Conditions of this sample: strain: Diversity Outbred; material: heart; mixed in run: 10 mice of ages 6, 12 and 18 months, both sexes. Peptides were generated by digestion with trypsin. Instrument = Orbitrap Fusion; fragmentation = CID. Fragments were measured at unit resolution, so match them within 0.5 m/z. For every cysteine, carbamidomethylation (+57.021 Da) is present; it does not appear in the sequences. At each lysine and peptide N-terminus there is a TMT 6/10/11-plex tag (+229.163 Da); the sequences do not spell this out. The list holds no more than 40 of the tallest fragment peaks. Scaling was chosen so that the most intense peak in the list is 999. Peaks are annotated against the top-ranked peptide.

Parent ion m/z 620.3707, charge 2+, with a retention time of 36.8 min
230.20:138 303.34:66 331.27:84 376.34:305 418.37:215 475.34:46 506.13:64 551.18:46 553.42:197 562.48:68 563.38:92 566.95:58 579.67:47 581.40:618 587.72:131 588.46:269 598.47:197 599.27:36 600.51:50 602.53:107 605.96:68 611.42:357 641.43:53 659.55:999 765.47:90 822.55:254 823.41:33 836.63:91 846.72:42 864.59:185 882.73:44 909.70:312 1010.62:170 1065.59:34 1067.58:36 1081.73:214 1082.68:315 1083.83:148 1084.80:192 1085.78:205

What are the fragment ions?
376.34 y1 +K, 475.34 y2 +V, 562.48 y3 +S, 659.55 y4 +P, 822.55 y5 +Y, 909.70 y6 +S, 331.27 b1 +T, 418.37 b2 +S, 581.40 b3 +Y, 765.47 b5 +PS, 864.59 b6 +V, 641.43 y4-H2O, 563.38 b3-H2O, 303.34 a1, 553.42 a3, 611.42 prec-H2O 2+, 823.41 y5 13C

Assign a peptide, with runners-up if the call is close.
TSYPSVK (confident)

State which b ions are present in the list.
b1, b2, b3, b5 and b6.

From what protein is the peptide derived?
Ectonucleoside triphosphate diphosphohydrolase 1 (Entpd1, P55772), residues 400 to 406.

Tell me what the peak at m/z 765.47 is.
m/z 765.47 represents b5, namely the first 5 residues (TSYPS), charge 1+.